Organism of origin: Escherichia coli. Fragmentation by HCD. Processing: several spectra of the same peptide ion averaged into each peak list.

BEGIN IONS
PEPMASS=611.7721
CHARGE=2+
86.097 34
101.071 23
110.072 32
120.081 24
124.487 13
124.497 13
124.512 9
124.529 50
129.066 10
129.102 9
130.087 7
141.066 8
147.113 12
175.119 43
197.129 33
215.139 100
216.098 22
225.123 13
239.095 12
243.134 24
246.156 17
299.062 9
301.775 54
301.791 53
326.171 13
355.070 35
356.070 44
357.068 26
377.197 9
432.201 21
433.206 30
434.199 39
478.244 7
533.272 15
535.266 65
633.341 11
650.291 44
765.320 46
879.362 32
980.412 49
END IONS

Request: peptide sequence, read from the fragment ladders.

The precursor has m/z 611.7721 and charge 2+, which gives a neutral mass of 1221.530 Da.

y ions in order from the C-terminus, measured from water plus a proton (19.018):
y1 175.119: +156.101 = R
y2 246.156: +71.037 = A
y3 377.197: +131.041 = M
y4 478.244: +101.047 = T
y5 535.266: +57.022 = G
y6 650.291: +115.025 = D
y7 765.320: +115.029 = D
y8 879.362: +114.042 = N
y9 980.412: +101.050 = T
What is left from the last y ion to MH+: 242.12 = a gap (could be E + L/I, or K + N, in either order)

Reading, N- to C-terminus: [gap 242.12]TNDDGTMAR (unresolved stretches are given as masses).

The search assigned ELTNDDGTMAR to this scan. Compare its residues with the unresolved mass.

242.12: EL, 242.127 by calculation
Total: 1221.530 Da calculated, 1221.530 Da from the precursor.

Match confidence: 99%
Fragment assignments:
| m/z | ion |
|---|---|
| 86.097 | imm L/I |
| 175.119 | y1 |
| 215.139 | a2 |
| 216.098 | TN internal |
| 225.123 | b2-H2O |
| 243.134 | b2 |
| 246.156 | y2 |
| 326.171 | b3-H2O |
| 377.197 | y3 |
| 478.244 | y4 |
| 535.266 | y5 |
| 650.291 | y6 |
| 765.320 | y7 |
| 879.362 | y8 |
| 980.412 | y9 |